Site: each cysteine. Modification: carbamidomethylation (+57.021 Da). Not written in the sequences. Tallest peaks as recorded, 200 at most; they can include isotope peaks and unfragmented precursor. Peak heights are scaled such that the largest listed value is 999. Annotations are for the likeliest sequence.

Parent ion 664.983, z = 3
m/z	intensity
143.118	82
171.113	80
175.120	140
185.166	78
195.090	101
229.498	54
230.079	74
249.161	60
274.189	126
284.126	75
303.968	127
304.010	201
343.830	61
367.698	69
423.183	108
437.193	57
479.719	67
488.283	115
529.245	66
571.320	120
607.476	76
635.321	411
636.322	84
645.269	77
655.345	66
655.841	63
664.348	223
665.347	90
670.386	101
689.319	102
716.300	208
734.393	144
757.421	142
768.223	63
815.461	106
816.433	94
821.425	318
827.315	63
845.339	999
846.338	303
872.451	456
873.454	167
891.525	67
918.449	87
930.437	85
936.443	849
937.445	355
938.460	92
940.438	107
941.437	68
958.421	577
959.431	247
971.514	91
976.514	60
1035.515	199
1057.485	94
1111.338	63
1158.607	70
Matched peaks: 175.120 -> y_1 +R | 274.189 -> y_2 +V | 488.283 -> y_4 +DV | 635.321 -> y_5 +M(ox) | 734.393 -> y_6 +V | 367.698 -> y_6^2 | 821.425 -> y_7 +S | 936.443 -> y_8 +D | 1035.515 -> y_9 +V | 195.090 -> b_2 +GH | 645.269 -> b_6 | 716.300 -> b_7 +A | 845.339 -> b_8 +E | 423.183 -> b_8^2 | 958.421 -> b_9 +L | 479.719 -> b_9^2 | 1057.485 -> b_10 +V | 529.245 -> b_10^2 | 571.320 -> y_5-64 | 670.386 -> y_6-64 | 757.421 -> y_7-64 | 872.451 -> y_8-64 | 918.449 -> y_8-18 | 971.514 -> y_9-64 | 940.438 -> b_9-18 | 930.437 -> a_9 | 636.322 -> y_5 isotope | 846.338 -> b_8 isotope | 873.454 -> y_8-64 isotope | 937.445 -> y_8 isotope | 941.437 -> b_9-18 isotope | 959.431 -> b_9 isotope
Top candidate: GHYTEGAELVDSVM(ox)DVVR
Conf.: 99%
Mods: oxidation on M14
Chemical formula: C84H133N23O31S
Monoisotopic mass: 1991.9259 Da
Explained intensity: 76%
Observed mass: 1991.927 Da
Order not shown by the fragments: G1-H2, Y3-G6, D15-V16

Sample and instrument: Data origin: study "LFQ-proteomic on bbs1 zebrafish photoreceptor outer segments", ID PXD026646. Sampled organism(s): Danio rerio. Experimental condition: material: photoreceptor outer segments (retina); genotype: bbs1 knockout; time: adult, 5 months; extract: sucrose gradient enriched outer segments. Digestion of the proteins employed trypsin. How were the spectra acquired? On Q Exactive HF, using HCD.